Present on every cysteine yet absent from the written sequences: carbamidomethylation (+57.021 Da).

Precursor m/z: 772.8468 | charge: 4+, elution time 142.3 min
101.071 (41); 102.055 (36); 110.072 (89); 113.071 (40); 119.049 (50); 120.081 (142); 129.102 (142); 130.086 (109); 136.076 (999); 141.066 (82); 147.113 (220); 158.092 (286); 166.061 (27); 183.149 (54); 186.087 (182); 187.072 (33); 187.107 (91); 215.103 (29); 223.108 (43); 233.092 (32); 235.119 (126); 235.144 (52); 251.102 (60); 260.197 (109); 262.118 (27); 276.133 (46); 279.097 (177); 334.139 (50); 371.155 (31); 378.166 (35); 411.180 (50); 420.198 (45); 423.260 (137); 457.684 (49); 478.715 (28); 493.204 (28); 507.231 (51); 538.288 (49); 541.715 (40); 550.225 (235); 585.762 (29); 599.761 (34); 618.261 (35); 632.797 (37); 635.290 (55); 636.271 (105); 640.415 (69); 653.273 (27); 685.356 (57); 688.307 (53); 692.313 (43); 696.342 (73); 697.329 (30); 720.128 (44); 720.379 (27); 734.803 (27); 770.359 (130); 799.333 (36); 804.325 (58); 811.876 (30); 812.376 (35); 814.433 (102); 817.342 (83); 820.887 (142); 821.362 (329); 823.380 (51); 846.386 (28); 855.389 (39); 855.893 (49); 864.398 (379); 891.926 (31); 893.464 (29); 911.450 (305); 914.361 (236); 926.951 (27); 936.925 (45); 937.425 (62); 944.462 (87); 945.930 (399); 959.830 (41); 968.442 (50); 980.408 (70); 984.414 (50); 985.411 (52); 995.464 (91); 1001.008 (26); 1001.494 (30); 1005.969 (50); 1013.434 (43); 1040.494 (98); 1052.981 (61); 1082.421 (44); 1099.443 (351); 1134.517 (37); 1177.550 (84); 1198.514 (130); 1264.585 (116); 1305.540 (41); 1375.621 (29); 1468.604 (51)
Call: NAPHSQGEYDVYSTFQSHEPEFDYLK
Estimated probability: 99%
Modified residues: none
Error: +1.9 ppm
Bond coverage: 21 of 25
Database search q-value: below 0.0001
Taxon: Homo sapiens
Neutral mass: 3087.358 Da
Fragment annotation:
101.07,Q immonium
102.06,E immonium
110.07,H immonium
120.08,F immonium
129.10,y1-H2O+
130.09,y1-NH3+
136.08,Y immonium
147.11,y1+
158.09,a2+
186.09,b2+
187.07,internal GE
187.11,internal DV-CO
215.10,internal DV
223.11,internal YS-CO
233.09,internal YS-H2O
235.12,internal PH
251.10,internal YS
260.20,y2+
276.13,internal FQ
279.10,internal YD
378.17,internal YDV
411.18,b8++
420.20,b4+
423.26,y3+
493.20,internal HEPE
507.23,b5+
538.29,y4+
541.72,b10-NH3++
550.23,b10++
599.76,b11++
618.26,b6-NH3+
632.80,y10++
635.29,b6+
636.27,internal PHSQGE
685.36,y5+
688.31,y11-NH3++
692.31,b7+
770.36,y12++
804.33,b8-NH3+
811.88,y13-H2O++
812.38,y13-NH3++
820.89,y13++
821.36,b8+
855.39,y14-H2O++
855.89,y14-NH3++
864.40,y14++
911.45,y7+
936.93,y15-H2O++
937.43,y15-NH3++
945.93,y15++
984.41,b9+
985.41,b9+ 13C
995.46,y16++
1040.49,y8+
1052.98,y17++
1082.42,b10-NH3+
1099.44,b10+
1134.52,y18++
1177.55,y9+
1198.51,b11+
1264.59,y10+
1375.62,y11-NH3+

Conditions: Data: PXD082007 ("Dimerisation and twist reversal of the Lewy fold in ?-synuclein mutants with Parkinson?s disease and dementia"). The sample was obtained from Homo sapiens. Digestion protease: trypsin. The method of fragmentation was HCD.